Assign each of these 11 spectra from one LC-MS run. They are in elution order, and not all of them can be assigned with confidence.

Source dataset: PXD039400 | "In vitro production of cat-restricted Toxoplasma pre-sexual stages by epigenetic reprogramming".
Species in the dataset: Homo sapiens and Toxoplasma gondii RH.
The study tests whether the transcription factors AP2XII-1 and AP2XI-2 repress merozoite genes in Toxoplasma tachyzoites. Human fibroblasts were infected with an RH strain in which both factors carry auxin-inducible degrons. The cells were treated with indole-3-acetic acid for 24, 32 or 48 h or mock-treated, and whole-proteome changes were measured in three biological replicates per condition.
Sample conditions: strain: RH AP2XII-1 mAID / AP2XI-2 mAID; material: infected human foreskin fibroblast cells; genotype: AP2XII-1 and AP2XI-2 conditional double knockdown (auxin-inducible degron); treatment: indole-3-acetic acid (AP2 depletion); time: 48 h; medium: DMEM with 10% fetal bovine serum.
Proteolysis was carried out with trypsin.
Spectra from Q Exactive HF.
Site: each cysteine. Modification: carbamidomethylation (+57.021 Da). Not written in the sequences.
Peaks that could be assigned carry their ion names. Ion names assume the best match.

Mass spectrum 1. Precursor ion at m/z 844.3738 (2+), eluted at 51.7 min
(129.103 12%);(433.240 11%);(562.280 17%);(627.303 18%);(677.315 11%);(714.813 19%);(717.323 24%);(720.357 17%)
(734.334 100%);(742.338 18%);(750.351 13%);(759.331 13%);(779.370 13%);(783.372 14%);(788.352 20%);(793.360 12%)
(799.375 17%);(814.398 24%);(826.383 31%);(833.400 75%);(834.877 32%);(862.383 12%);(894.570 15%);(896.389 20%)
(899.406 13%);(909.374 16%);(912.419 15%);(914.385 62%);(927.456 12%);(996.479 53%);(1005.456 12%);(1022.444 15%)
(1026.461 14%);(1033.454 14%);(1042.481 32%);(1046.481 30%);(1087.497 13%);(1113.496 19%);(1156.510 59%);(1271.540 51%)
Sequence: unidentified
Observed mass: 1686.733 Da

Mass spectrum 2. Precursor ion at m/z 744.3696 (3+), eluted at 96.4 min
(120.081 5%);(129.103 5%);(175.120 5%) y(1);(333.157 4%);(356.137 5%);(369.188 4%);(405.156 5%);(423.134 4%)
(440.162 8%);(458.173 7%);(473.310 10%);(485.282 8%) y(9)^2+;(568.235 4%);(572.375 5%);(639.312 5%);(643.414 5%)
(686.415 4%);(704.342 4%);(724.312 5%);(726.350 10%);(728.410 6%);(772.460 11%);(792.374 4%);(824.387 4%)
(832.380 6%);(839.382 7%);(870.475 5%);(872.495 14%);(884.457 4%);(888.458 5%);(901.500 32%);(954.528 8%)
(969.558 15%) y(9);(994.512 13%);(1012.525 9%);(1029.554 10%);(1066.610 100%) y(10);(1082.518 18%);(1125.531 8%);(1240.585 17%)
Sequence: M[Oxidation]EQCISGGASKPPPVLMAVSR
Confidence in the match: 60%
Lower-ranked matches: none in contention
Observed mass: 2230.087 Da

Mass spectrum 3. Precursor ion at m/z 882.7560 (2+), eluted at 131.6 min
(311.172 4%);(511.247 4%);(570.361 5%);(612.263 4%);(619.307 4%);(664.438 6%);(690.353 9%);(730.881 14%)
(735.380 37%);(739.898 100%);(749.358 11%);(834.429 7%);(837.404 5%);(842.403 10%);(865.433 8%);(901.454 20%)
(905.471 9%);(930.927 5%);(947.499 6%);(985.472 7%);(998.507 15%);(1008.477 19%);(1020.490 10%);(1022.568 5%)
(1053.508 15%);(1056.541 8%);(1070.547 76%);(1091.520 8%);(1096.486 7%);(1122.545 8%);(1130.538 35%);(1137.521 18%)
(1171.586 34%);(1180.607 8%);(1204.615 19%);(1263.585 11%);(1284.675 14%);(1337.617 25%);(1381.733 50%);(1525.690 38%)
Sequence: unknown
Observed mass: 1763.497 Da

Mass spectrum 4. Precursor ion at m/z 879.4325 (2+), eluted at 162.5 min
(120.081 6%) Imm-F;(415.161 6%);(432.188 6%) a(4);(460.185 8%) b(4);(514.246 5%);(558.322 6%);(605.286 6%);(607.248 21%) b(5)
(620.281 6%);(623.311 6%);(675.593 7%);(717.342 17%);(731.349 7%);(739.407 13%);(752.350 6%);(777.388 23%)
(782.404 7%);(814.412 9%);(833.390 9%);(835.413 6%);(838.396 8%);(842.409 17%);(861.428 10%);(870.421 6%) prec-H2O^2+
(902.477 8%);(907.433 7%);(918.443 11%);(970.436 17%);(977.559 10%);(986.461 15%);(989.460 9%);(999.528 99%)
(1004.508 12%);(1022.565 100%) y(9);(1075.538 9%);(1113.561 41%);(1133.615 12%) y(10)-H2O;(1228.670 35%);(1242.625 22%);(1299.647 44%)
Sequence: [Gln->pyro-Glu]-QSFNFEPDNTVLHVK
Confidence in the match: 45%
Lower-ranked matches: none in contention
Observed mass: 1756.850 Da

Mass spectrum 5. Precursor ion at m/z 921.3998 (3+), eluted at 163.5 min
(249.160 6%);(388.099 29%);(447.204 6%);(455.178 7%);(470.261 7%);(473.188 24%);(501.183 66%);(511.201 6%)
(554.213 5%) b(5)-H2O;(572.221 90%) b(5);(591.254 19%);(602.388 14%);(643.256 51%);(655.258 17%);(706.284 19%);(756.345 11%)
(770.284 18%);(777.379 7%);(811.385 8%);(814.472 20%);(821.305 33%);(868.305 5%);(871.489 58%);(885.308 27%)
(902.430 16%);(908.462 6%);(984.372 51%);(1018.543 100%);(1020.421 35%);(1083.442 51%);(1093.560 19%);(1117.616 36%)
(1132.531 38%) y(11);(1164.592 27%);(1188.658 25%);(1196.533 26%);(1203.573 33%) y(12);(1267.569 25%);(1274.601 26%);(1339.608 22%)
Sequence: QQGEEEAEDTEAELAEDVGAADAEQK
Confidence in the match: 30%
Lower-ranked matches: none in contention
Observed mass: 2761.178 Da

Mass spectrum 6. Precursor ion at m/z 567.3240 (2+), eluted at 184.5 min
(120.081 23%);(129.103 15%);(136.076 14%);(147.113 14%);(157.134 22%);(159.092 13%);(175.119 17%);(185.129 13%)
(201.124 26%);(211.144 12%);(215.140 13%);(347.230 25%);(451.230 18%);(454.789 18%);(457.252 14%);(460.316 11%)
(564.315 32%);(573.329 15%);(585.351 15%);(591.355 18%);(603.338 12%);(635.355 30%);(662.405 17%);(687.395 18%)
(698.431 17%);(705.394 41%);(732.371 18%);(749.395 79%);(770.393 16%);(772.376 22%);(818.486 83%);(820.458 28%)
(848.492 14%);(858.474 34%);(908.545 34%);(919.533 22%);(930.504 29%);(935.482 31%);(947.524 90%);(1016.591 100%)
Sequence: no peptide assigned
Observed mass: 1132.633 Da
Part of the spectrum fits: ALELNMLSLK, 2+, precursor 566.33. Ions: 147.113 y(1), 185.129 b(2), 347.230 y(3), 460.316 y(4), 591.355 y(5), 705.394 y(6), 818.486 y(7), 947.524 y(8)

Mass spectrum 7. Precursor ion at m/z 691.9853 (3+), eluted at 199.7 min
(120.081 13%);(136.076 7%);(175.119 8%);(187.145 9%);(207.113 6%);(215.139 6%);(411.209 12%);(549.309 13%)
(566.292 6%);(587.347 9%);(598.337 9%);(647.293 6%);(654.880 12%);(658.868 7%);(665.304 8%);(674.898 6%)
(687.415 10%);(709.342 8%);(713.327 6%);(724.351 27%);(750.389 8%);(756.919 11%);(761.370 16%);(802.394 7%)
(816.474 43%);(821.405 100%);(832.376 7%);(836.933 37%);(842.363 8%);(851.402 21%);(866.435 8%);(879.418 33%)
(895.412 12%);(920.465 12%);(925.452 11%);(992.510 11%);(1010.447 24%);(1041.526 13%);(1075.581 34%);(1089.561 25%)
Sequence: not identified
Observed mass: 2072.934 Da

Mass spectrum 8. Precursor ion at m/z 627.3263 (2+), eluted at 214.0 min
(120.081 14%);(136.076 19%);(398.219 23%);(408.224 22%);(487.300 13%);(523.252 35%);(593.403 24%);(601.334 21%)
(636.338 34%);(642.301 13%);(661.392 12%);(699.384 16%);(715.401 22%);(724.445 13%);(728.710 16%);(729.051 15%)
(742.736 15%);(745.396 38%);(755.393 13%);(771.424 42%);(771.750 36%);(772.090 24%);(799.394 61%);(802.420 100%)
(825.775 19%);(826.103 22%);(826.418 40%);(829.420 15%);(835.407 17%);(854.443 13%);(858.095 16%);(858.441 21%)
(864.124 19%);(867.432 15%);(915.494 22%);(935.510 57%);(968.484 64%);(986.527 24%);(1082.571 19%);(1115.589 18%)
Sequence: no reliable match
Observed mass: 1252.638 Da
Part of the spectrum fits: IFHIVENDLYIDFGGK, 3+, precursor 627.33. Ions: 398.219 b(3), 408.224 y(4), 523.252 y(5), 636.338 y(6), 799.394 y(7), 968.484 b(8)

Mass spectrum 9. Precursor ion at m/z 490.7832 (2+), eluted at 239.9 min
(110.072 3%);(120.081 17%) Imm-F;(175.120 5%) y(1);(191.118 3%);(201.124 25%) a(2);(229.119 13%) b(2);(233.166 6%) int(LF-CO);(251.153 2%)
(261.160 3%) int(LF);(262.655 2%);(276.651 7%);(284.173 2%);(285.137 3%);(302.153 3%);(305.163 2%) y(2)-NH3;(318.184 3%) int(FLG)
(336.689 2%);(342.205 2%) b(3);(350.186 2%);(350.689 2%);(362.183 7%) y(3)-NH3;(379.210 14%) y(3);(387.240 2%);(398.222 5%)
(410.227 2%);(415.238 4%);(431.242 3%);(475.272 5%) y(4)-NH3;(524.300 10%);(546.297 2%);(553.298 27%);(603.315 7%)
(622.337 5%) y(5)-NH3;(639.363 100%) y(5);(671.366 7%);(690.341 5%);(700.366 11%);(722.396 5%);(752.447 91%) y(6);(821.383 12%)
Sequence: DLLFLGFR
Confidence in the match: 55%
Lower-ranked matches: none in contention
Observed mass: 979.552 Da

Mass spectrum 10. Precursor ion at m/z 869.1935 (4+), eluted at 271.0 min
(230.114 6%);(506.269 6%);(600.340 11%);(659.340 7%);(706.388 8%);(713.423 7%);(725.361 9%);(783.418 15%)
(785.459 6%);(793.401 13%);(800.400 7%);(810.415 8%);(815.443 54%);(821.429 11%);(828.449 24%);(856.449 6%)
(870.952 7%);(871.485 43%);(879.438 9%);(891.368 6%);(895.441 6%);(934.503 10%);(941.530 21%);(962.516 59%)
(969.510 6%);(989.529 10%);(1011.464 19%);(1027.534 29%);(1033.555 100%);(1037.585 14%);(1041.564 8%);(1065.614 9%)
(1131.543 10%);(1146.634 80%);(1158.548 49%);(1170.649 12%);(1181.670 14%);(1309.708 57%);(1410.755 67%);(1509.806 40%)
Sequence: unknown
Observed mass: 3472.745 Da
Part of the spectrum fits: TQVTYLAFPGEMLLR, 2+, precursor 869.97. Ions: 230.114 b(2), 815.443 y(7), 962.516 y(8), 1033.555 y(9), 1146.634 y(10), 1509.806 y(13)

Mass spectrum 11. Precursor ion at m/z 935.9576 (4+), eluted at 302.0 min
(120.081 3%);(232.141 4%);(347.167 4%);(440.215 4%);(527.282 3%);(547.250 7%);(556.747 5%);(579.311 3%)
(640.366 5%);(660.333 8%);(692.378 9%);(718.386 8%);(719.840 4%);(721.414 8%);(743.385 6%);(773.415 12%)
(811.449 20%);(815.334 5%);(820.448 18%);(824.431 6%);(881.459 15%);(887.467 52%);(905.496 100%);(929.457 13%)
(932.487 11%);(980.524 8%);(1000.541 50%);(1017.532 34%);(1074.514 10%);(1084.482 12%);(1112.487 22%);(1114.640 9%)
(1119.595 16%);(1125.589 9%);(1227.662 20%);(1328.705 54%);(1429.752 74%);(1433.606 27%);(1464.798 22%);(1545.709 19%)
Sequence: unassigned
Observed mass: 3739.801 Da